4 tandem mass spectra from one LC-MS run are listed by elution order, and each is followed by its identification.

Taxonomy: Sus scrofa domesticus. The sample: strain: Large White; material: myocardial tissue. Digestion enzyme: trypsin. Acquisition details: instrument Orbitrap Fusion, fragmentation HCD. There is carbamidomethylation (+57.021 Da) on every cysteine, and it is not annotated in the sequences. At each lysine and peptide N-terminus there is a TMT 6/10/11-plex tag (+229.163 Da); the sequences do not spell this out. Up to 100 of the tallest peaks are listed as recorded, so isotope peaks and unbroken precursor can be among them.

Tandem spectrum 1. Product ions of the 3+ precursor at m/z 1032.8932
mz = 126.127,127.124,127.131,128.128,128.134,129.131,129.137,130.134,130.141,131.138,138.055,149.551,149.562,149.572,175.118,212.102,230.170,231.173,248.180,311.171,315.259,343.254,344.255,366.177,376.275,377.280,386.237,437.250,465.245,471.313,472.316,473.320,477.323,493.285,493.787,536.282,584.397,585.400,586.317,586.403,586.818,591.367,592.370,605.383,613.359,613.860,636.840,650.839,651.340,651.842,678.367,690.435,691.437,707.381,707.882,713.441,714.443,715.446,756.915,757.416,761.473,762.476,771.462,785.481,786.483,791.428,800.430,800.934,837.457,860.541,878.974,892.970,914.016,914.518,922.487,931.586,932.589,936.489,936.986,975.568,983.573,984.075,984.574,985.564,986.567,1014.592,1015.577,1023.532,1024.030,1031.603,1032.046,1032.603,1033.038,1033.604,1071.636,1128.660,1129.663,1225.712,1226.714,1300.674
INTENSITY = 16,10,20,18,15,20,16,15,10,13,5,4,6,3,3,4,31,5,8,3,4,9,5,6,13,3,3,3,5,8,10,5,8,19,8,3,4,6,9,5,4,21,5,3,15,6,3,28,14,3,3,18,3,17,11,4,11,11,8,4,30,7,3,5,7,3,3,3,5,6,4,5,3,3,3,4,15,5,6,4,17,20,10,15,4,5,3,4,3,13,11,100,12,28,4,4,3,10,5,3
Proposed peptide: RGSIQVDGEELVSGQSPGPNVAVNTK, 99%
Ions assigned: tag reporter at 126.127, tag reporter at 127.124, tag reporter at 127.131, tag reporter at 128.128, tag reporter at 128.134, tag reporter at 129.131, tag reporter at 129.137, tag reporter at 130.134, tag reporter at 130.141, tag reporter at 131.138, internal-PN at 212.102, whole tag at 230.170, whole tag isotope at 231.173, internal-PNV at 311.171, internal-PGPN at 366.177, y1 at 376.275, y1 isotope at 377.280, b5 2+ at 386.237, internal-PGPNV at 465.245, y2 at 477.323, b7 2+ at 493.285, b7 2+ isotope at 493.787, internal-PGPNVA at 536.282, b9 2+ at 586.317, b9 2+ isotope at 586.818, y3 at 591.367, y3 isotope at 592.370, y10 2+ at 613.359, y10 2+ isotope at 613.860, b10 2+ at 650.839, b10 2+ isotope at 651.340, b10 2+ 2nd isotope at 651.842, y4 at 690.435, y4 isotope at 691.437, b11 2+ at 707.381, b11 2+ isotope at 707.882, b12 2+ at 756.915, b12 2+ isotope at 757.416, y5 at 761.473, y5 isotope at 762.476, b5 at 771.462, b13-H2O 2+ at 791.428, b13 2+ at 800.430, b13 2+ isotope at 800.934, y6 at 860.541, b15 2+ at 892.970, b16 2+ at 936.489, b16 2+ isotope at 936.986, b7 at 985.564, b7 isotope at 986.567, y8 at 1071.636, y9 at 1128.660, y9 isotope at 1129.663, y10 at 1225.712, y10 isotope at 1226.714, b10 at 1300.674

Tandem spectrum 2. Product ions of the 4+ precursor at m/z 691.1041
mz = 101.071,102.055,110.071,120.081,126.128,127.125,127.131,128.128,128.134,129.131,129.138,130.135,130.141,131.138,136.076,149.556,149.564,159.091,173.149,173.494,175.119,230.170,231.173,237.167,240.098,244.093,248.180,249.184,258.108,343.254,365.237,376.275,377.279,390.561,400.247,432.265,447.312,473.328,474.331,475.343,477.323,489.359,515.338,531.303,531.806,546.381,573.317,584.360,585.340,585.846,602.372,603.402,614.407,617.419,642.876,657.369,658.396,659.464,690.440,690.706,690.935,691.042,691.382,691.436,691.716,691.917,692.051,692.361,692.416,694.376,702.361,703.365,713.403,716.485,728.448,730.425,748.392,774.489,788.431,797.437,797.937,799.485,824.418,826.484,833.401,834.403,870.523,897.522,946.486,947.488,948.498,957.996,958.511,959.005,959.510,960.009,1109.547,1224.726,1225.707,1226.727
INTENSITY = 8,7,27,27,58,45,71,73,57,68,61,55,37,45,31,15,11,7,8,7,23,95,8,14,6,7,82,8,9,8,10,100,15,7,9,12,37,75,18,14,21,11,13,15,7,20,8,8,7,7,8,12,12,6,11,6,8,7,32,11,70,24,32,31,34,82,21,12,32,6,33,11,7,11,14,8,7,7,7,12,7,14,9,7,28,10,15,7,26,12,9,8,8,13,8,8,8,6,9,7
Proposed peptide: SQQEMLYQTQM[+15.9949]TAFVQEPK, 99%
Ions assigned: imm(Q) at 101.071, imm(E) at 102.055, imm(F) at 120.081, tag reporter at 126.128, tag reporter at 127.125, tag reporter at 127.131, tag reporter at 128.128, tag reporter at 128.134, tag reporter at 129.131, tag reporter at 129.138, tag reporter at 130.135, tag reporter at 130.141, tag reporter at 131.138, imm(Y) at 136.076, whole tag at 230.170, whole tag isotope at 231.173, y2 2+ at 237.167, y1 at 376.275, y1 isotope at 377.279, y2 at 473.328, y2 isotope at 474.331, b3 at 573.317, y3-H2O at 584.360, y3-NH3 at 585.340, y3 at 602.372, b4 at 702.361, b4 isotope at 703.365, y4-NH3 at 713.403, y4 at 730.425, b5 at 833.401, b5 isotope at 834.403, b6 at 946.486, b6 isotope at 947.488, b6 2nd isotope at 948.498, b7 at 1109.547

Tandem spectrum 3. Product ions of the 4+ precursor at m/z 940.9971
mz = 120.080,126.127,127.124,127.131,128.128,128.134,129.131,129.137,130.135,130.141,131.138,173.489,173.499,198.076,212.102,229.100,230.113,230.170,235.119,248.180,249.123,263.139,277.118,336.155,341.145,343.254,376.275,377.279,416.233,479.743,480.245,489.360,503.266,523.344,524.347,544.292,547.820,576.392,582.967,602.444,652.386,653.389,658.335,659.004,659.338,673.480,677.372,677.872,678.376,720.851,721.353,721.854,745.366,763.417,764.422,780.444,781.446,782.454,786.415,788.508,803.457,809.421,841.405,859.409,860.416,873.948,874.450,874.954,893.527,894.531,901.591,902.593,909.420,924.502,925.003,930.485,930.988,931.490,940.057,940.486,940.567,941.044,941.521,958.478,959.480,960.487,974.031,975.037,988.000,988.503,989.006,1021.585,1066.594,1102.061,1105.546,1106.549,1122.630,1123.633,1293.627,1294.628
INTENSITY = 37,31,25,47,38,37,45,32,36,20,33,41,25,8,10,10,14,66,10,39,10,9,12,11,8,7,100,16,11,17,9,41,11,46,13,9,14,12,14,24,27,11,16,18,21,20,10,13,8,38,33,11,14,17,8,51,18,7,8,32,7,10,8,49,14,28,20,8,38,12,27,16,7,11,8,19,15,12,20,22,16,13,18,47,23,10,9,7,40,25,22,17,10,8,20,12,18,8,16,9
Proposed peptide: TGDKPHMQTYEIDLNNCGPMVLDALIK, 99%
Ions assigned: tag reporter at 126.127, tag reporter at 127.124, tag reporter at 127.131, tag reporter at 128.128, tag reporter at 128.134, tag reporter at 129.131, tag reporter at 129.137, tag reporter at 130.135, tag reporter at 130.141, tag reporter at 131.138, whole tag at 230.170, y1 at 376.275, y1 isotope at 377.279, y2 at 489.360, b3 at 503.266, b6 2+ at 547.820, b11 3+ at 582.967, y3 at 602.444, b13 3+ at 659.004, b13 3+ isotope at 659.338, y4 at 673.480, b8 2+ at 677.372, b8 2+ isotope at 677.872, b8 2+ 2nd isotope at 678.376, y5 at 788.508, b10 2+ at 809.421, b11 2+ at 873.948, b11 2+ isotope at 874.450, b11 2+ 2nd isotope at 874.954, y6 at 901.591, y6 isotope at 902.593, b12 2+ at 930.485, b12 2+ isotope at 930.988, b12 2+ 2nd isotope at 931.490, b13 2+ at 988.000, b13 2+ isotope at 988.503, b13 2+ 2nd isotope at 989.006

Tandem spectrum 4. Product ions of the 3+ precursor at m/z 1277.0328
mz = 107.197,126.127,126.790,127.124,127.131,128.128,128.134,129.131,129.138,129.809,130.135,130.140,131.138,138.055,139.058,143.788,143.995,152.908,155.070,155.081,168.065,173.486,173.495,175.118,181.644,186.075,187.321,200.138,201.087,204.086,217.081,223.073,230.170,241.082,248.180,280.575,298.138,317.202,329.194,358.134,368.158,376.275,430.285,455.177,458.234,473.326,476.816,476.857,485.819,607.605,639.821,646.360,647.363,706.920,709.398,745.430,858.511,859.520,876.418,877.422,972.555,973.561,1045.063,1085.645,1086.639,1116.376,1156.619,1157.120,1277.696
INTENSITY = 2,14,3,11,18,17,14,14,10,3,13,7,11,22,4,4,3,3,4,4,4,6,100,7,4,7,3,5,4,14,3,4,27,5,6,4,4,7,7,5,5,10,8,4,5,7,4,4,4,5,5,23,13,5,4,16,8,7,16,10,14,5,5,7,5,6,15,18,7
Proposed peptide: SITDVINIGIGGSDLGPLMVTEALKPYSAEGPR, 90%
Ions assigned: tag reporter at 126.127, tag reporter at 127.124, tag reporter at 127.131, tag reporter at 128.128, tag reporter at 128.134, tag reporter at 129.131, tag reporter at 129.138, tag reporter at 130.135, tag reporter at 130.140, tag reporter at 131.138, y1 at 175.118, whole tag at 230.170, b1 at 317.202, y3 at 329.194, b2 at 430.285, y4 at 458.234, b4 at 646.360, b4 isotope at 647.363, y11 2+ at 709.398, b5 at 745.430, b6 at 858.511, b6 isotope at 859.520, y8 at 876.418, y8 isotope at 877.422, b7 at 972.555, b7 isotope at 973.561, b8 at 1085.645, b8 isotope at 1086.639